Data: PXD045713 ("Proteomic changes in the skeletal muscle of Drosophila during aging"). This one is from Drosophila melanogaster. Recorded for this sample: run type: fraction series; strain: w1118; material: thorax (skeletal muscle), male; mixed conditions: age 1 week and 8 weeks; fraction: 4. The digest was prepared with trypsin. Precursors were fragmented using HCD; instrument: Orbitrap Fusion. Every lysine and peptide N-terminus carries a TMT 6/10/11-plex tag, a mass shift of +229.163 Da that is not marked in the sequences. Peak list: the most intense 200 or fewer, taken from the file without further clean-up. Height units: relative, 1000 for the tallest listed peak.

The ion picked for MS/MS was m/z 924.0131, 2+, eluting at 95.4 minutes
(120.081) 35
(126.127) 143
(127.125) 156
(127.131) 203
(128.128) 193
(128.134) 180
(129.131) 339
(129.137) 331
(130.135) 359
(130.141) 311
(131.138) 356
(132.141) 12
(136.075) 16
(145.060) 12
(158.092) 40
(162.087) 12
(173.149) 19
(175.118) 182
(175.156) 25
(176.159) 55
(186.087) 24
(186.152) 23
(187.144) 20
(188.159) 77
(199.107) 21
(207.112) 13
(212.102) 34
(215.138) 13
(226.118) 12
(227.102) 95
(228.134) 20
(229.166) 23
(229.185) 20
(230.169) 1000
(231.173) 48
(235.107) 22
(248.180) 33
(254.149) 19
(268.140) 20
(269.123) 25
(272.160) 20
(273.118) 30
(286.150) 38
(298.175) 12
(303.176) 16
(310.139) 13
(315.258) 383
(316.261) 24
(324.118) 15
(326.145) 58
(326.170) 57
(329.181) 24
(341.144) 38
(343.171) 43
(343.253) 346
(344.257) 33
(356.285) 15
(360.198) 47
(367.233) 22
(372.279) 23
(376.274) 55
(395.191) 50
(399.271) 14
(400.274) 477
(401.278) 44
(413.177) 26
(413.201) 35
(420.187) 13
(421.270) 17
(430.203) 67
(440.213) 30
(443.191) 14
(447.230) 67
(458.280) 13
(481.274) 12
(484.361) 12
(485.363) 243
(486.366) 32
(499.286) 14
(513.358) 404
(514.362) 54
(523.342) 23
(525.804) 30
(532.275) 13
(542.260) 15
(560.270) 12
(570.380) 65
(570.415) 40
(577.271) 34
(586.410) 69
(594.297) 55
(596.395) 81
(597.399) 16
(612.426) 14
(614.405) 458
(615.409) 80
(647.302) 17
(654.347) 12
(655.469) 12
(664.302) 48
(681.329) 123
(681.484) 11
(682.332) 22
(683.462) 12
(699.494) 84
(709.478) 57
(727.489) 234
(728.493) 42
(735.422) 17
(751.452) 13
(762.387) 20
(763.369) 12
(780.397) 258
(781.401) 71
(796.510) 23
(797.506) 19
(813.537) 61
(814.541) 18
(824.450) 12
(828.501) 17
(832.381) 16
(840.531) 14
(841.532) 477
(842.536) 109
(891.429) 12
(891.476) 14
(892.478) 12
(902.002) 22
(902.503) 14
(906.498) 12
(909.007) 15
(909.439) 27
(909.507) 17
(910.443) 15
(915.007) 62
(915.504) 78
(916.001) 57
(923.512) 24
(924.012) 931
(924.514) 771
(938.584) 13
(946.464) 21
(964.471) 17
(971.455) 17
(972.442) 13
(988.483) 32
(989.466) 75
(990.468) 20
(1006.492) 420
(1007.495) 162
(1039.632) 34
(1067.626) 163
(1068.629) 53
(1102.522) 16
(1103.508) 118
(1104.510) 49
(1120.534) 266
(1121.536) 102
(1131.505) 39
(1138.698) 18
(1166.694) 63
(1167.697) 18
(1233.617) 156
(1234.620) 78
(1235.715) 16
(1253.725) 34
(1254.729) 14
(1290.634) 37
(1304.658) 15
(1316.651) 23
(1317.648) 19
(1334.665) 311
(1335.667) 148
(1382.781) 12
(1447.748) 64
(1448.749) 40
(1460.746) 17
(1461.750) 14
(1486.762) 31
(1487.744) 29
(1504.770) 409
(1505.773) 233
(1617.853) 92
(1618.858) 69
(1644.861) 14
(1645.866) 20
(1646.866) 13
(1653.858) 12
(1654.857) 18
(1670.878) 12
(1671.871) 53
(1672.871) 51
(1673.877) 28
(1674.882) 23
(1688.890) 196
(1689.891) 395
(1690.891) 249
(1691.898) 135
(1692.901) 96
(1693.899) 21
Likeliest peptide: IGITINPEVSFSGQR (almost certain)
Chemical formula: C79[13C]4H136N21[15N]O25; Theoretical neutral mass: 1846.0152 Da; Share of listed intensity explained: 83%; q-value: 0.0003; Protein match: SD10334p (unc-45, Q960B1); Residues: 700-714; Species: Drosophila melanogaster; Precursor neutral mass: 1846.012 Da; Order taken from the database: none
Peak identities: 120.081 (imm F); 126.127 (reporter); 127.125 (reporter); 127.131 (reporter); 128.128 (reporter); 128.134 (reporter); 129.131 (reporter); 129.137 (reporter); 130.135 (reporter); 130.141 (reporter); 131.138 (reporter); 132.141 (reporter isotope); 145.060 (int SG); 158.092 (y1-NH3); 175.118 (y1); 186.087 (int GQ); 187.144 (int IT-CO); 199.107 (int PE-CO); 207.112 (int SF-CO); 212.102 (int NP); 215.138 (int IT); 227.102 (int PE); 228.134 (int IN); 230.169 (whole tag); 231.173 (whole tag isotope); 235.107 (int SF); 254.149 (int GIT-H2O); 272.160 (int GIT); 273.118 (int SGQ); 286.150 (y2-NH3); 303.176 (y2); 315.258 (a1); 316.261 (a1 isotope); 326.170 (int PEV); 329.181 (int TIN); 341.144 (int NPE); 343.171 (y3-NH3); 343.253 (b1); 344.257 (b1 isotope); 360.198 (y3); 372.279 (a2); 400.274 (b2); 401.278 (b2 isotope); 413.201 (int PEVS); 420.187 (int FSGQ); 430.203 (y4-NH3); 440.213 (int NPEV); 447.230 (y4); 485.363 (a3); 486.366 (a3 isotope); 513.358 (b3); 514.362 (b3 isotope); 560.270 (int PEVSF); 577.271 (y5-NH3); 586.410 (a4); 594.297 (y5); 596.395 (b4-H2O); 597.399 (b4-H2O isotope); 614.405 (b4); 615.409 (b4 isotope); 647.302 (int PEVSFS); 664.302 (y6-NH3); 681.329 (y6); 682.332 (y6 isotope); 699.494 (a5); 709.478 (b5-H2O); 727.489 (b5); 728.493 (b5 isotope); 762.387 (y7-H2O); 763.369 (y7-NH3); 780.397 (y7); 781.401 (y7 isotope); 813.537 (a6); 814.541 (a6 isotope); 841.532 (b6); 842.536 (b6 isotope); 891.429 (y8-H2O); 909.439 (y8); 910.443 (y8 isotope); 915.007 (p-H2O 2+); 915.504 (p-NH3 2+); 916.001 (p-NH3 2+ isotope); 924.012 (p 2+); 924.514 (p 2+ isotope); 938.584 (b7); 988.483 (y9-H2O); 989.466 (y9-NH3); 990.468 (y9-NH3 isotope); 1006.492 (y9); 1007.495 (y9 isotope); 1039.632 (a8); 1067.626 (b8); 1068.629 (b8 isotope); 1102.522 (y10-H2O); 1103.508 (y10-NH3); 1104.510 (y10-NH3 isotope); 1120.534 (y10); 1121.536 (y10 isotope); 1138.698 (a9); 1166.694 (b9); 1167.697 (b9 isotope); 1233.617 (y11); 1234.620 (y11 isotope); 1235.715 (b10-H2O); 1253.725 (b10); 1254.729 (b10 isotope); 1316.651 (y12-H2O); 1317.648 (y12-H2O isotope); 1334.665 (y12); 1335.667 (y12 isotope); 1382.781 (b11-H2O); 1447.748 (y13); 1448.749 (y13 isotope); 1486.762 (y14-H2O); 1487.744 (y14-NH3); 1504.770 (y14); 1505.773 (y14 isotope)